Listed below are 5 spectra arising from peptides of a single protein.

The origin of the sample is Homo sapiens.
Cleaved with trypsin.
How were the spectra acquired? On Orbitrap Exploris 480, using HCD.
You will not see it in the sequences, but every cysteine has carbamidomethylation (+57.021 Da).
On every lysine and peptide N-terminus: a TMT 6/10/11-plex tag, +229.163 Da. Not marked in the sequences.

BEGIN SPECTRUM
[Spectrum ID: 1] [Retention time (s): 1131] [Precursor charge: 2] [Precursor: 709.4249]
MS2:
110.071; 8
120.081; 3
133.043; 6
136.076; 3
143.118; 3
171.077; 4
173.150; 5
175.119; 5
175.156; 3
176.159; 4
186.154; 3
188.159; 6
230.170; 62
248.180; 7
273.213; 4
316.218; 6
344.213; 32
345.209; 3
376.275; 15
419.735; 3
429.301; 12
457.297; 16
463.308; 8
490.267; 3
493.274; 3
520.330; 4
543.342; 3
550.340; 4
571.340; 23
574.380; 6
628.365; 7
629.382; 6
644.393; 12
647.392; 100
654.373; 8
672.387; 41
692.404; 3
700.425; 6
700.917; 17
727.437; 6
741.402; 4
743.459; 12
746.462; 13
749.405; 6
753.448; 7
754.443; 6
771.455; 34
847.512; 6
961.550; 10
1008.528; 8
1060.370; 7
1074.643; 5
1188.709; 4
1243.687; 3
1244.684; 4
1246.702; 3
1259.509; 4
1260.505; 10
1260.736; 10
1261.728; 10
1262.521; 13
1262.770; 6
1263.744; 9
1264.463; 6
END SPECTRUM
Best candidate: NLNTVPSSK (99%)
Explained peaks: 230.17: cleaved tag, 316.22: a1, 344.21: b1, 376.28: y1, 429.30: a2, 457.30: b2, 463.31: y2, 543.34: a3, 550.34: y3, 571.34: b3, 629.38: y4-H2O, 644.39: a4, 647.39: y4, 654.37: b4-H2O, 672.39: b4, 700.43: p-H2O 2+, 700.92: p-NH3 2+, 743.46: a5, 746.46: y5, 753.45: b5-H2O, 771.46: b5, 847.51: y6, 961.55: y7, 1074.64: y8

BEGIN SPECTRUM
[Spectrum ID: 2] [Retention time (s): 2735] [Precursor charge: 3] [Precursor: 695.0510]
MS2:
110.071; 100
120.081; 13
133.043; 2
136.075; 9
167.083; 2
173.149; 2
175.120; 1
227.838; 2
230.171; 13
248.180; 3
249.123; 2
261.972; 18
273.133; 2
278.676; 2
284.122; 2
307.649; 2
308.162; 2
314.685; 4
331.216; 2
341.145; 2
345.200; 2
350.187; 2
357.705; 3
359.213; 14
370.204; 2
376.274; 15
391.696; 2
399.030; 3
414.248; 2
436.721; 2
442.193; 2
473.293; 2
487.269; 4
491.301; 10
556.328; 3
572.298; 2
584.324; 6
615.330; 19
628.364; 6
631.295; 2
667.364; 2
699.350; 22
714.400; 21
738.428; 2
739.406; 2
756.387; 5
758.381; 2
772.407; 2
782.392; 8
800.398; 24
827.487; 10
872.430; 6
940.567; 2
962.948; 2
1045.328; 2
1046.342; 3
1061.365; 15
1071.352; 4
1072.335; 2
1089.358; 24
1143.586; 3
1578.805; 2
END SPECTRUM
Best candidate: DAAQVILSAIDEHDK (99%)
Explained peaks: 110.07: immonium H, 230.17: cleaved tag, 314.69: y3 2+, 345.20: b1, 370.20: y4-H2O 2+, 376.27: y1, 436.72: y5 2+, 473.29: y2-H2O, 487.27: b3, 491.30: y2, 572.30: y8 2+, 615.33: b4, 628.36: y3, 714.40: b5, 827.49: b6, 872.43: y5, 940.57: b7, 1143.59: y8

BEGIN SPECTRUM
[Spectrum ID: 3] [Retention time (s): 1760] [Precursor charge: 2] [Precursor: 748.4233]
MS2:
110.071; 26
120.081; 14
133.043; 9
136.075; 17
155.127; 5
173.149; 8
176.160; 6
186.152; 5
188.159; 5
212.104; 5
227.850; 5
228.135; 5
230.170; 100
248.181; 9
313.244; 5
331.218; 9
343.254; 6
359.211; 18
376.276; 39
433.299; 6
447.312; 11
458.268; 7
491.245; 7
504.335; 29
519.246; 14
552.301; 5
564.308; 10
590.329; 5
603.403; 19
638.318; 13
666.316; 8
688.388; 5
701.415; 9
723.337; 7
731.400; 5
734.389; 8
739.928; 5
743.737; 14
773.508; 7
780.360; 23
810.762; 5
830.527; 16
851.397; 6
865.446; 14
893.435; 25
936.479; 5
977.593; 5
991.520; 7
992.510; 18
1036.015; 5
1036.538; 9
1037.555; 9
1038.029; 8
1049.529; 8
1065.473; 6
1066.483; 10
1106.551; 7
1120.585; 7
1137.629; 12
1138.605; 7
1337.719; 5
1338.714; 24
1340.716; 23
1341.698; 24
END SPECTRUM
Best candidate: ECFGGIVGAK (99%)
Explained peaks: 120.08: immonium F, 133.04: immonium C(cam), 228.14: int(GGI), 230.17: cleaved tag, 331.22: a1, 359.21: b1, 376.28: y1, 447.31: y2, 491.25: a2, 504.34: y3, 519.25: b2, 603.40: y4, 638.32: a3, 666.32: b3, 723.34: b4, 773.51: y6, 780.36: b5, 830.53: y7, 865.45: a6, 893.44: b6, 977.59: y8, 992.51: b7, 1049.53: b8, 1120.59: b9, 1137.63: y9

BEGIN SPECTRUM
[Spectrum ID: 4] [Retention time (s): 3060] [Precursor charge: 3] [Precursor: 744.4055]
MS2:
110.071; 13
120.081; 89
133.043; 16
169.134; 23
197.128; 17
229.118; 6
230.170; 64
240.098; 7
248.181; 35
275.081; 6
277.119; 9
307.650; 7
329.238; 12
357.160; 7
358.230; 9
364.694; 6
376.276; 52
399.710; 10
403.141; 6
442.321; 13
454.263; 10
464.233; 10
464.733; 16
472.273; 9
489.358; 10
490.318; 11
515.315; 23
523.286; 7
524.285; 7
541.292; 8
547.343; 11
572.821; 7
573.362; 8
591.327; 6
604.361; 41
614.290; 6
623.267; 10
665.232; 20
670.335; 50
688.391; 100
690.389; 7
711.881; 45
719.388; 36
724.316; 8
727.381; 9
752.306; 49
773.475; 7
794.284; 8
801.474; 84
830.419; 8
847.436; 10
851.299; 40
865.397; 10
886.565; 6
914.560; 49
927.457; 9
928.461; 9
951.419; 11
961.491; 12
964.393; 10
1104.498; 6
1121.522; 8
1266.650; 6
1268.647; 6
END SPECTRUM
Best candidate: VLMDLLPVCNQDGGNK (99%)
Explained peaks: 133.04: immonium C(cam), 230.17: cleaved tag, 329.24: b1, 357.16: int(PVC), 376.28: y1, 403.14: int(CNQ), 442.32: b2, 490.32: y2, 547.34: y3, 573.36: b3, 604.36: y4, 688.39: b4, 719.39: y5, 773.48: a5, 801.47: b5, 830.42: y6-NH3, 886.57: a6, 914.56: b6, 961.49: y7, 1104.50: y8-NH3, 1121.52: y8

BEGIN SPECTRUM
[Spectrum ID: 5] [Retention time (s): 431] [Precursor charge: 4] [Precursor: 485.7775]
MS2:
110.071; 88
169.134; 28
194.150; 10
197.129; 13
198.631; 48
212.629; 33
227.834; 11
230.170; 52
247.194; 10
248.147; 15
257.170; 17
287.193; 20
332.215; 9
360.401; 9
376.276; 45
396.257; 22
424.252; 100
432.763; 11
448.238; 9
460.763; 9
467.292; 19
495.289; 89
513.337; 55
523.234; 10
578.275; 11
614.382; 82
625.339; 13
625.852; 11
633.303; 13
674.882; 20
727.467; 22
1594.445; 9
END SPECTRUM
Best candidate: GHAPVEQQHITHK (99%)
Explained peaks: 110.07: immonium H, 169.13: int(PV-CO), 197.13: int(PV), 212.63: b2 2+, 230.17: cleaved tag, 248.15: b3 2+, 257.17: y2 2+, 287.19: b1, 376.28: y1, 396.26: a2, 424.25: b2, 432.76: y5 2+, 467.29: a3, 495.29: b3, 513.34: y2, 614.38: y3, 625.34: y8 2+, 674.88: y9 2+, 727.47: y4

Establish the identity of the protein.
VWFA and cache domain-containing protein 1 (CACHD1, Q5VU97).

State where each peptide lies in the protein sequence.
DAAQVILSAIDEHDK (249-263), NLNTVPSSK (618-626), VLMDLLPVCNQDGGNK (820-835), GHAPVEQQHITHK (858-870), ECFGGIVGAK (1062-1071).

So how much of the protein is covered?
Sequence coverage: 63/1274 residues, 5%.